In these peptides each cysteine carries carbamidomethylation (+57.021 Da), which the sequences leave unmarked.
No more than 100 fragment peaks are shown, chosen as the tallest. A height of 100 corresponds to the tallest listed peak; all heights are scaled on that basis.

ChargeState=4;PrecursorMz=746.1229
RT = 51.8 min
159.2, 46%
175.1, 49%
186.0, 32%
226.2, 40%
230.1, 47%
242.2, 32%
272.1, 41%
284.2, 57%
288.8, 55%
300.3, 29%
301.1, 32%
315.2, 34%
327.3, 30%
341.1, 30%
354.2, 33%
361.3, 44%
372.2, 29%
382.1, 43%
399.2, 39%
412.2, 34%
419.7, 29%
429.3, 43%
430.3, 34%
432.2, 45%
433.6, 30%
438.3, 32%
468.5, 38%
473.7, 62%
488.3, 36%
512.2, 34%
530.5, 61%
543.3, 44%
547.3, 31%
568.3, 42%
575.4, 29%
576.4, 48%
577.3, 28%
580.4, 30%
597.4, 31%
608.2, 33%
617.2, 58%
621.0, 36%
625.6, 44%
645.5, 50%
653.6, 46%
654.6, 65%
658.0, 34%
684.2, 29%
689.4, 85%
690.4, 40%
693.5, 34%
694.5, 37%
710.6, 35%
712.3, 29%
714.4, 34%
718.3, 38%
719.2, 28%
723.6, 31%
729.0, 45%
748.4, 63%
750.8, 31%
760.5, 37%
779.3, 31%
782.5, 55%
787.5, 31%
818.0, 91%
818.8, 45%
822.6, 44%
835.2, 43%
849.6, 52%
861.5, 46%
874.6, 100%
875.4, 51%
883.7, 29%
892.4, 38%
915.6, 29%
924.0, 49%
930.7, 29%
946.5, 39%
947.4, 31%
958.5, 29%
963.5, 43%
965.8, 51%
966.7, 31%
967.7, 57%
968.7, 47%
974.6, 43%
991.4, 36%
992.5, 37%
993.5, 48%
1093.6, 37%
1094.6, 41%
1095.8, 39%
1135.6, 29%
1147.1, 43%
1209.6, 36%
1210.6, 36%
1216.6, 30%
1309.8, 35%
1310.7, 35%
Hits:
- KDGQM[+15.9949]LPGEDEPLHALVTANTMENVKK (0.99)
Mods: oxidation on M5 | Calculated monoisotopic mass: 2980.4634 Da | Share of listed intensity explained: 23% | Bond coverage: 15 of 26 | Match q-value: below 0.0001 | Order not fixed by the main ion series: K1-G3, P7-E11, L13-H14, M22-E23, N24-K27
Peak labels:
| m/z | ion |
|---|---|
| 301.1 | b3 |
| 429.3 | b4 |
| 488.3 | y4 |
| 576.4 | b5 |
| 689.4 | b6 |
| 690.4 | b6 M+1 |
| 748.4 | y6 |
| 782.5 | b14²⁺ |
| 818.0 | b15²⁺ |
| 835.2 | y15²⁺ |
| 849.6 | y7 |
| 874.6 | b16²⁺ |
| 883.7 | y16²⁺ |
| 924.0 | b17²⁺ |
| 963.5 | y8 |
| 974.6 | b18²⁺ |
| 1135.6 | y10 |
| 1147.1 | y21²⁺ |
| 1216.6 | b11 |

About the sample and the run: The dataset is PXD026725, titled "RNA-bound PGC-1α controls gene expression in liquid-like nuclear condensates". Organism: Mus musculus. The digest was prepared with trypsin. MS2 resolution: low (0.5 m/z tolerance).